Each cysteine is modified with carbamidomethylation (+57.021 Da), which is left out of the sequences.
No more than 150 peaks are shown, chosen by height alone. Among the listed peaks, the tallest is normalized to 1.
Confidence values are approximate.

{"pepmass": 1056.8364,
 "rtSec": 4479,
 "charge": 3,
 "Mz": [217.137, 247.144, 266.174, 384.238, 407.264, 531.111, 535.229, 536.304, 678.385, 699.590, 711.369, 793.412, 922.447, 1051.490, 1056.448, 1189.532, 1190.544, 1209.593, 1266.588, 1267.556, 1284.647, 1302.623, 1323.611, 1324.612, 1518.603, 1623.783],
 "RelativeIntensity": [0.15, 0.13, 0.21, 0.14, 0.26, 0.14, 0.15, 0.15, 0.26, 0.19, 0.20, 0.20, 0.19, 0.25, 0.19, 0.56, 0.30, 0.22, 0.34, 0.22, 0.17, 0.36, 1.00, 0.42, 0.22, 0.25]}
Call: VFTEDPNTDGIIMIGEIGGSAEEDAAEFLK (0.90)
Modifications: none | Calculated monoisotopic mass: 3167.4856 Da | Mass error: +0.5 ppm | Matched intensity: 64% | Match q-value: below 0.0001 | Source protein: Succinate--CoA ligase [ADP-forming] subunit alpha, mitochondrial (FUG_LOCUS511839, A0A4U9EPK1)
Assignments:
- 1323.61: y13
- 1189.53: b11
- 1324.61: y13+i
- 1302.62: b12
- 1266.59: y12
- 1190.54: b11+i
- 678.39: y6
- 407.26: y3
- 1051.49: y9
- 793.41: y7
- 922.45: y8
- 536.30: y4
- 247.14: b2

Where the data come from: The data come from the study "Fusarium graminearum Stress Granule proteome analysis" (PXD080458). Sample origin: Fusarium graminearum. The study characterises heat shock-induced stress granule-like structures in the wheat pathogen Fusarium graminearum, using purification followed by RNA-seq and proteomics. Proteins in the stress granule-enriched fraction were compared with whole-cell lysate under heat shock to find putative stress granule components, such as the mRNA export factor FgYra1. Conditions of this sample: extract: stress granule-enriched fraction. The sample was digested using trypsin. The instrument used was Q Exactive.